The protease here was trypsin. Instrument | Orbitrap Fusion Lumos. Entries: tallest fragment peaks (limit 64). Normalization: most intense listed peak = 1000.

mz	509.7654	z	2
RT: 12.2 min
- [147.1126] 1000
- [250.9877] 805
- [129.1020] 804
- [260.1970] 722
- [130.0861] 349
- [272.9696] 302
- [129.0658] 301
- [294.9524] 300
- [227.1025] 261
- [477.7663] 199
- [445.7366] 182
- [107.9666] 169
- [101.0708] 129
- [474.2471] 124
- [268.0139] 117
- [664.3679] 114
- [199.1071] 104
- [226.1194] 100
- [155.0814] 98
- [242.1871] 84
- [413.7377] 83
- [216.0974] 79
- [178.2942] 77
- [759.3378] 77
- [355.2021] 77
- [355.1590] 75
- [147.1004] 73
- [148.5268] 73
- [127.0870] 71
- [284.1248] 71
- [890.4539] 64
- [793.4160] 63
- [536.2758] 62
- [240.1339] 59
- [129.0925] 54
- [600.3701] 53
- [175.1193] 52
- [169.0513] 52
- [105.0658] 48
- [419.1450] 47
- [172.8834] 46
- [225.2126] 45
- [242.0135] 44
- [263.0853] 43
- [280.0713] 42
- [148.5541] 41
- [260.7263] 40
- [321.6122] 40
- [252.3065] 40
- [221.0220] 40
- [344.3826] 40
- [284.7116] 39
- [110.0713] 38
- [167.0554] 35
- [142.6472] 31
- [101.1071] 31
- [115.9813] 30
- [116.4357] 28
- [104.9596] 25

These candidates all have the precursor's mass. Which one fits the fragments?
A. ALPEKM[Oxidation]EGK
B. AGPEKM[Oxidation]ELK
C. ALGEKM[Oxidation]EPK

Result: B, AGPEKM[Oxidation]ELK.

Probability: 0.99
Assigned peaks: 147.1126 [y1], 260.1970 [y2], 536.2758 [y4], 664.3679 [y5], 793.4160 [y6], 890.4539 [y7], 445.7366 [y7^2+], 474.2471 [y8^2+], 129.0658 [b2], 226.1194 [b3], 355.1590 [b4], 759.3378 [b7], 129.1020 [y1-H2O], 130.0861 [y1-NH3], 242.1871 [y2-H2O], 600.3701 [y5-CH4SO], 413.7377 [y7-CH4SO^2+], 101.0708 [a2], 477.7663 [precursor-CH4SO^2+], 127.0870 [internal-GP-CO], 155.0814 [internal-GP], 199.1071 [internal-PE-CO], 227.1025 [internal-PE], 284.1248 [internal-GPE], 101.1071 [imm K]